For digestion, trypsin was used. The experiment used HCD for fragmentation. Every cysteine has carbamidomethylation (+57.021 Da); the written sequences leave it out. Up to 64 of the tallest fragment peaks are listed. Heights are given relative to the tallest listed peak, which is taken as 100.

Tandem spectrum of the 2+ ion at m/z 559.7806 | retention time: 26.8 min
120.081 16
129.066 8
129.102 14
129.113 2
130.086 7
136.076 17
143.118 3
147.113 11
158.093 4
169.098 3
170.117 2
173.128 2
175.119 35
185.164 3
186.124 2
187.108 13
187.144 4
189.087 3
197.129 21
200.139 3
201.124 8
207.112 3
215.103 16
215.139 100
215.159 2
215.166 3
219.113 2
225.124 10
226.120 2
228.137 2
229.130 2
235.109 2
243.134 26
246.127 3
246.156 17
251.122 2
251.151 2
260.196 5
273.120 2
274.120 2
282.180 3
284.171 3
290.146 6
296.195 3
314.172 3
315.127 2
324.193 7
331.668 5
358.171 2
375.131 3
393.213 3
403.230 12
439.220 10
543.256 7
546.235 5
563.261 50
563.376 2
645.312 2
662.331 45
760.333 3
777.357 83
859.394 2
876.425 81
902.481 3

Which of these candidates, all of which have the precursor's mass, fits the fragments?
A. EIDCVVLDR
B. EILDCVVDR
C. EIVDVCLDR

EIVDVCLDR, option C.

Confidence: 99%
Interpreted peaks:
- 175.119: y1 +R
- 290.146: y2 +D
- 403.230: y3 +L
- 563.261: y4 +C
- 662.331: y5 +V
- 331.668: y5^2+
- 777.357: y6 +D
- 876.425: y7 +V
- 243.134: b2 +EI
- 158.093: y1-NH3
- 273.120: y2-NH3
- 546.235: y4-NH3
- 760.333: y6-NH3
- 859.394: y7-NH3
- 225.124: b2-H2O
- 324.193: b3-H2O
- 439.220: b4-H2O
- 215.139: a2
- 187.108: int(VD-CO)
- 215.103: int(VD)
- 246.127: int(CL-CO)
- 274.120: int(CL)
- 314.172: int(VDV)
- 375.131: int(DVC)
- 129.113: R immonium